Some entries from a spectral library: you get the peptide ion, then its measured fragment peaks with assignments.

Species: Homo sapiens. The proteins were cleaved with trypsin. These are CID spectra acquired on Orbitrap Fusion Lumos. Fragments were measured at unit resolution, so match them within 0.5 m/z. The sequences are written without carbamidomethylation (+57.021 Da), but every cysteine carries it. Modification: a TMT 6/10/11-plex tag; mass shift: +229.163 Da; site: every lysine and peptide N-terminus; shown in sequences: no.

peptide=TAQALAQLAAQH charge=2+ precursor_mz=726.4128
267.1 12 y2-NH3
355.2 17 y3
357.7 22
376.3 23
384.0 16
393.3 41
426.3 20 y4 or y8 2+
433.3 8
440.5 8
457.2 22
489.4 14
490.3 16
504.9 20
513.8 75
530.3 19 b3
539.3 12 y5
549.4 37
577.3 9
584.9 9
590.9 14
601.4 23 b4
632.5 8
636.4 12
641.6 17
649.5 11
662.4 11
667.4 11 y6
673.1 11
676.5 11
681.6 10
682.5 11
685.3 16
688.3 18
693.4 10
694.4 26
695.5 22
700.0 10
703.4 29
704.3 11
705.0 14
708.4 38
709.9 11
713.6 16
714.4 57 b5
717.6 82 precursor-H2O 2+
738.4 10 y7
749.2 10
755.6 9
771.1 29
784.4 14
785.4 41 b6
808.5 14
844.9 24
895.5 10 b7-H2O
896.6 12
901.6 26
913.5 63 b7
1026.7 57 b8
1097.6 63 b9
1121.6 9 y11
1168.6 90 b10
1185.7 14
1296.7 100 b11
1297.7 22 b11 isotope
Confidence: 0.99

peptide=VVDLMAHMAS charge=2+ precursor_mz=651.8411
269.1 2
322.1 1
340.1 2
376.2 1
394.2 1
429.9 2
433.3 7
434.4 2
445.2 6 y4
484.3 13
489.2 1
498.3 90 b7 2+ or y5-H2O
511.3 1
516.2 2 y5
524.1 1
543.3 12 b3
549.8 8
563.8 76 b8 2+
584.3 1
585.3 2
590.3 2
599.3 100 b9 2+
608.3 2
617.5 3
625.2 1
633.8 4
639.8 3
642.8 16 precursor-H2O 2+
656.4 1
686.5 1
695.5 1
751.8 6
752.4 6
760.5 8 y7
761.4 2 y7 isotope
787.5 10 b5
789.7 2
858.5 39 b6
859.5 1 b6 isotope
879.1 2
995.6 5 b7
Confidence: 0.99